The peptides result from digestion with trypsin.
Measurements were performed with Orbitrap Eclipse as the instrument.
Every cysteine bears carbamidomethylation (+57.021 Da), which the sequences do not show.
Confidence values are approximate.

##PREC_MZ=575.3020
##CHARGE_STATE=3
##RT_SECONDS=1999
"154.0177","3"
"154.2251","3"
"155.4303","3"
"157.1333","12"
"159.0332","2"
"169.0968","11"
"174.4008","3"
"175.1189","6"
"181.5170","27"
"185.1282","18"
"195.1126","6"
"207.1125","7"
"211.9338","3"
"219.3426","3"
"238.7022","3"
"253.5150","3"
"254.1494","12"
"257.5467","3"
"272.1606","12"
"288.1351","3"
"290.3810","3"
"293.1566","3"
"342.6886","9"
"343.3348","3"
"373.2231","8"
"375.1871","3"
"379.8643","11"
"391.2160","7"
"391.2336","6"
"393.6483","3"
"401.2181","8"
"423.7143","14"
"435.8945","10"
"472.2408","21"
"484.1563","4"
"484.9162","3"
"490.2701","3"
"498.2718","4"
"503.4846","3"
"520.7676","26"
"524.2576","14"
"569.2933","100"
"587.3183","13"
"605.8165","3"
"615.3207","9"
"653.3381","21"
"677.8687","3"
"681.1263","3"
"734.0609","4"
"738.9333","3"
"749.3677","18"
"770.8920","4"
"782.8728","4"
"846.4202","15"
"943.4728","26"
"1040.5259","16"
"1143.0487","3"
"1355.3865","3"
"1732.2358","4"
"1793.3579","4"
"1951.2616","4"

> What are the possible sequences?
LASFPAPPPPPQPHDR (0.99)

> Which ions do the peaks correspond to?
175.1189: y_1 | 524.2576: y_4 | 749.3677: y_6 | 375.1871: y_6(2+) | 846.4202: y_7 | 423.7143: y_7(2+) | 943.4728: y_8 | 472.2408: y_8(2+) | 1040.5259: y_9 | 520.7676: y_9(2+) | 569.2933: y_10(2+) | 653.3381: y_12(2+) | 484.9162: y_13(3+) | 185.1282: b_2 | 272.1606: b_3 | 587.3183: b_6 | 254.1494: b_3-H2O | 401.2181: b_4-H2O | 498.2718: b_5-H2O | 157.1333: a_2 | 169.0968: internal-PA | 195.1126: internal-PP